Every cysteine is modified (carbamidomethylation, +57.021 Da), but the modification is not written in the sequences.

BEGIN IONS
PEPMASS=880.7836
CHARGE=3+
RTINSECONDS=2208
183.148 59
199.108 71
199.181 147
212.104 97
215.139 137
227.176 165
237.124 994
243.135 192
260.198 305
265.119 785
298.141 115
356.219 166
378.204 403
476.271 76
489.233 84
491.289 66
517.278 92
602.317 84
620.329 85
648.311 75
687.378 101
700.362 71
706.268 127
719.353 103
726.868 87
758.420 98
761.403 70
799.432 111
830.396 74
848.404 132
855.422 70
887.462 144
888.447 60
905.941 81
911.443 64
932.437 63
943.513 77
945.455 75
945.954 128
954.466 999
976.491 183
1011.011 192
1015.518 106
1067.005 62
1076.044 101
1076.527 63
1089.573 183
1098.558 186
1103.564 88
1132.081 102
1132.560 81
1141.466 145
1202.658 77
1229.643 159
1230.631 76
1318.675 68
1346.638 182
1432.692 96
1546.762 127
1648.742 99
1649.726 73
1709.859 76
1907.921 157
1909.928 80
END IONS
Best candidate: TYILELPTYNDDIIKENETDLK, confident
Mods: none; Monoisotopic mass: 2639.3218 Da; Precursor mass error: +2.7 ppm; Backbone bonds with an ion: 16 of 21; Observed mass: 2639.329 Da
Ions assigned: 260.198 y2 | 476.271 y4 | 719.353 y6 | 848.404 y7 | 976.491 y8 | 1089.573 y9 | 1202.658 y10 | 1432.692 y12 | 1546.762 y13 | 855.422 y14^2 | 905.941 y15^2 | 1907.921 y16 | 954.466 y16^2 | 1011.011 y17^2 | 1132.081 y19^2 | 265.119 b2 | 378.204 b3 | 491.289 b4 | 620.329 b5 | 830.396 y7-18 | 945.455 y16-18^2 | 945.954 y16-17^2 | 1067.005 y18-17^2 | 602.317 b5-18 | 888.447 b15-17^2 | 237.124 a2 | 199.108 internal-PT | 199.181 internal-IL-28 | 215.139 internal-LE-28 | 227.176 internal-IL | 243.135 internal-LE | 356.219 internal-ILE | 706.268 internal-PTYNDD

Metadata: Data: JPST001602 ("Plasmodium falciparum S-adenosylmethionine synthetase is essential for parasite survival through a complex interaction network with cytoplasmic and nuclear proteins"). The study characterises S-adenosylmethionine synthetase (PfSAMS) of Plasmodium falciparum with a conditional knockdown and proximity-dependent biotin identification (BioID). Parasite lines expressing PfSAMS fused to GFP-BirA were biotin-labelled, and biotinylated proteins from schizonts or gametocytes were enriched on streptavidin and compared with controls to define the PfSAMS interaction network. The sample: organism: Plasmodium falciparum; strain: NF54; extract: streptavidin pull-down of biotinylated proteins; method: nanoLC-MS/MS Orbitrap Exploris 480 DDA positive mode. enzyme=trypsin. Frag. method: HCD.